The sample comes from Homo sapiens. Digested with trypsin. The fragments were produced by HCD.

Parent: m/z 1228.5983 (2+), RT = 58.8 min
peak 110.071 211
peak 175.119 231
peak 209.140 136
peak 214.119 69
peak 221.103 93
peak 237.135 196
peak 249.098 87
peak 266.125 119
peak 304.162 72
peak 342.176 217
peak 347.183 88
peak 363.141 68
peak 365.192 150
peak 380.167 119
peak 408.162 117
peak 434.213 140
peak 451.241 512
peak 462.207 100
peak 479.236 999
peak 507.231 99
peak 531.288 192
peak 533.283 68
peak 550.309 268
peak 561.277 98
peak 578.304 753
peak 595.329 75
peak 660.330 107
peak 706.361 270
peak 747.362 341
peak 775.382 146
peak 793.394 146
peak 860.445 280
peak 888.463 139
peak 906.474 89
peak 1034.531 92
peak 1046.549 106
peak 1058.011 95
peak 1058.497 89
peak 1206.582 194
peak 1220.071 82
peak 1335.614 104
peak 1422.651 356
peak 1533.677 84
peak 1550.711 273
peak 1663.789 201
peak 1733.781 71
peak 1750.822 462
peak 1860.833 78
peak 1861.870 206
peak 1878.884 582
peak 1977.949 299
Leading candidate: VNQHVQSLQSEC(cam)SVLSENLER, probability 99%
Elemental formula: C100H166N32O38S
Error: +2.4 ppm
Matched intensity: 89%
Bond coverage: 17 of 20
From protein: Testis-specific serine kinase substrate (TSKS, Q9UJT2)
Precursor neutral mass: 2455.182 Da
Stretches of unproven order: V1-N2, S13-V14, N18-L19
Labelled peaks:
  110.07 imm. H
  175.12 y(1)
  209.14 int HV-CO
  214.12 b(2)
  237.14 int HV
  266.13 int QH
  304.16 y(2)
  342.18 b(3)
  365.19 int QHV
  380.17 int NQH
  451.24 a(4)
  462.21 b(4)-NH3
  479.24 b(4)
  531.29 y(4)
  550.31 a(5)
  561.28 b(5)-NH3
  578.30 b(5)
  660.33 y(5)
  706.36 b(6)
  747.36 y(6)
  775.38 b(7)-H2O
  793.39 b(7)
  860.45 y(7)
  888.46 b(8)-H2O
  906.47 b(8)
  1034.53 b(9)
  1046.55 y(9)
  1058.01 y(18)(2+)
  1206.58 y(10)
  1220.07 parent-NH3(2+)
  1335.61 y(11)
  1422.65 y(12)
  1533.68 y(13)-NH3
  1550.71 y(13)
  1663.79 y(14)
  1750.82 y(15)
  1861.87 y(16)-NH3
  1878.88 y(16)
  1977.95 y(17)